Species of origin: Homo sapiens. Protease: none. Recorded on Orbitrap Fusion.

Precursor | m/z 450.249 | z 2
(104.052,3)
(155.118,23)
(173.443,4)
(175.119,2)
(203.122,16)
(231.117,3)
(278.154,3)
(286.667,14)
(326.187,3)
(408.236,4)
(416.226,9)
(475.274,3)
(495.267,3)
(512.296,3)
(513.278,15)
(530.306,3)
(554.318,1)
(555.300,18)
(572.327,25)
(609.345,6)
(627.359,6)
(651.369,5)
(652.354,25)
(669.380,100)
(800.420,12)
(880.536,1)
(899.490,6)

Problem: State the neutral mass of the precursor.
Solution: The neutral mass is 898.483 Da, from (m/z − 1.00728) × 2.

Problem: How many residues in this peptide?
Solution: Number of residues: 8.

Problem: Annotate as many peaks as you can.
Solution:
ion	m/z
y1 +R	175.119
y4 +GRS	475.274
y5 +P	572.327
y5++	286.667
y6 +P	669.380
y7 +M	800.420
b2 +VM	231.117
y5-H2O	554.318
y5-NH3	555.300
y5-NH3++	278.154
y6-H2O	651.369
y6-NH3	652.354
y6-H2O++	326.187
a2	203.122
precursor	899.490
int. PPGR	408.236
int. PPGRS	495.267
imm M	104.052

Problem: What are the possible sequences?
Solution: VMPPGRSR
Probability: 0.99
Lower-ranked matches: none

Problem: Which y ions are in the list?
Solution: y1, y4, y5, y6 and y7.

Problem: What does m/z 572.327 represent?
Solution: m/z 572.327 is labelled y5, which refers to the last 5 residues (PGRSR), charge 1+.

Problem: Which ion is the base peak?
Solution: The ion y6 accounts for m/z 669.380: the last 6 residues (PPGRSR), charge 1+.